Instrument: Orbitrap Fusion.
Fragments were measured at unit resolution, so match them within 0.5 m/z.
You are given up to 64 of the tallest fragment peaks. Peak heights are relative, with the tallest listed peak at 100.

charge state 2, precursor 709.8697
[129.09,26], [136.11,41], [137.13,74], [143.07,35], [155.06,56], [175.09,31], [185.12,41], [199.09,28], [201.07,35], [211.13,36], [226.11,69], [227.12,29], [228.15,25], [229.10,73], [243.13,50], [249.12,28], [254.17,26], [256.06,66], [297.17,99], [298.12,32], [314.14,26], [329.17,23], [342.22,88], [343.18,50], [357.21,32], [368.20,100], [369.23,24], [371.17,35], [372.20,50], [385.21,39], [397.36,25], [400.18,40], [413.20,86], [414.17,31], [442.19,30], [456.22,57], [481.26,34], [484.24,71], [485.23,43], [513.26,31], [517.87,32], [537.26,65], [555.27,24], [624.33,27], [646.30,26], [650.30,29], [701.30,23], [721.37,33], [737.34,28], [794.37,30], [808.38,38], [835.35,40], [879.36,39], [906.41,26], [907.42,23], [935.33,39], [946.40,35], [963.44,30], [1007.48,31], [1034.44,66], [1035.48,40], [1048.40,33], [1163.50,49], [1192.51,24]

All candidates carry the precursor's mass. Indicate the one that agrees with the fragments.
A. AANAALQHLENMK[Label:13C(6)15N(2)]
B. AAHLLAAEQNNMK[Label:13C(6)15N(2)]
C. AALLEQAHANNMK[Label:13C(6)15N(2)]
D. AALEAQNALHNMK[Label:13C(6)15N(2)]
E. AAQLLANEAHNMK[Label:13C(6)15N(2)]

AALEAQNALHNMK[Label:13C(6)15N(2)], choice D. Looking at matched b and y ions, we get 4 for A, 3 for B, 7 for C, 14 for D and 8 for E.

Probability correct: 99%
Ions assigned:
b2	143.07
y1	155.06
b3	256.06
b4	385.21
y3	400.18
b5	456.22
y9^2	517.87
y4	537.26
y5	650.30
y6	721.37
y7	835.35
y8	963.44
y9	1034.44
y9 M+1	1035.48
y10	1163.50